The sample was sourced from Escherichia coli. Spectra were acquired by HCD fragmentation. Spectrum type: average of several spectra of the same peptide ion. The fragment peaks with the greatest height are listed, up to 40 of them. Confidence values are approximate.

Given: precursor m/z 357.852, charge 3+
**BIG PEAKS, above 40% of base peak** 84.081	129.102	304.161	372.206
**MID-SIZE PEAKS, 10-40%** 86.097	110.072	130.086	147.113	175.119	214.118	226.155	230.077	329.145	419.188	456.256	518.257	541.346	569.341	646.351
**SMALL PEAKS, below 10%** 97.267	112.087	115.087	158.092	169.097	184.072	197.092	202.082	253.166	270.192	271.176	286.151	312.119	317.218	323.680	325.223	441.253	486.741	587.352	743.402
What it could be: {"VNDPKVDER": "99%"}
Elemental formula: C44H74N14O17; Monoisotopic mass: 1070.5356 Da; Backbone bonds with an ion: 8 of 8; Source protein: Glutamine transport ATP-binding protein GlnQ (glnQ, P10346); Organism: Escherichia coli
Peak annotations: 84.08 (K-NH3 immonium); 112.09 (R-NH3 immonium); 158.09 (y1-NH3); 175.12 (y1); 197.09 (b2-NH3); 214.12 (b2); 286.15 (y2-H2O); 304.16 (y2); 312.12 (b3-NH3); 323.68 (y5^2); 325.22 (PKV internal); 329.15 (b3); 372.21 (y6^2); 419.19 (y3); 486.74 (y8^2); 518.26 (y4); 646.35 (y5); 743.40 (y6)